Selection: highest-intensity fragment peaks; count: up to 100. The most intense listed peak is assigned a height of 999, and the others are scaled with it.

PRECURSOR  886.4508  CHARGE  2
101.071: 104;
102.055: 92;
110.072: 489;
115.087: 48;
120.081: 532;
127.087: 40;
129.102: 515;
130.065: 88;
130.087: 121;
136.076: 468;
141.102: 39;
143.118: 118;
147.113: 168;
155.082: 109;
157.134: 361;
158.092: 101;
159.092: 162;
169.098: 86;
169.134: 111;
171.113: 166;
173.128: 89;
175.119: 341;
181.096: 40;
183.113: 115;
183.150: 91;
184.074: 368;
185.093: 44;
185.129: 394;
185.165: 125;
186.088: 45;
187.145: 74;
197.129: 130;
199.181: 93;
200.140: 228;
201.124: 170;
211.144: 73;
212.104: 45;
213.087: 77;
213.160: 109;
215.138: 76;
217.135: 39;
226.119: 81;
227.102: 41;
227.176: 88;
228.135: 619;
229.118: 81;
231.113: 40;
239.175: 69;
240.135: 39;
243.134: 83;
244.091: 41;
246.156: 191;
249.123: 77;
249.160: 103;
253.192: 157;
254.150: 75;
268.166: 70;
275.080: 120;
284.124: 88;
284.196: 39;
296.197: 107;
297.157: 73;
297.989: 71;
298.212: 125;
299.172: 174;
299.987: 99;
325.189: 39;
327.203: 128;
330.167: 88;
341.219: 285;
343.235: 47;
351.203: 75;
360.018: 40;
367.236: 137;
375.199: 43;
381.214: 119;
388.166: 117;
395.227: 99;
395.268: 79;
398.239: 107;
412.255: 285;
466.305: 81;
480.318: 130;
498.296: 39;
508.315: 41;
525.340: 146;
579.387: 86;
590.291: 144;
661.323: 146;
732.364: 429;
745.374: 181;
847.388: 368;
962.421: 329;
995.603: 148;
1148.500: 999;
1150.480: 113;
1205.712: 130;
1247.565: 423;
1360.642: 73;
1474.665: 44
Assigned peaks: y1 +R 175.119 | y2 +A 246.156 | y3 +E 375.199 | y5 +SQ 590.291 | y6 +A 661.323 | y7 +A 732.364 | y8 +D 847.388 | y9 +D 962.421 | y10 +W 1148.500 | y11 +V 1247.565 | y12 +L 1360.642 | b2 +AL 185.129 | b3 +L 298.212 | b4 +N 412.255 | b5 +L 525.340 | y1-NH3 158.092 | b4-NH3 395.227 | b5-NH3 508.315 | a2 157.134 | internal NLV 327.203 | internal LLN 341.219 | imm(Q) 101.071 | imm(E) 102.055 | imm(W) 159.092
Hits:
* ALLNLVWDDAASQEAR, 99%
Molecular formula: C77H122N22O26
Monoisotopic mass: 1770.8901 Da
Bonds covered: 13 of 15
Measured neutral mass: 1770.887 Da
Residues the ladder does not order: A1-L2, S12-Q13

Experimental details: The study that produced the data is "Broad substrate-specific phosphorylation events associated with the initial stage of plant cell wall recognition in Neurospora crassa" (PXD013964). The origin of the sample is Neurospora crassa. Proteolysis was carried out with trypsin. Acquisition was done on Q Exactive.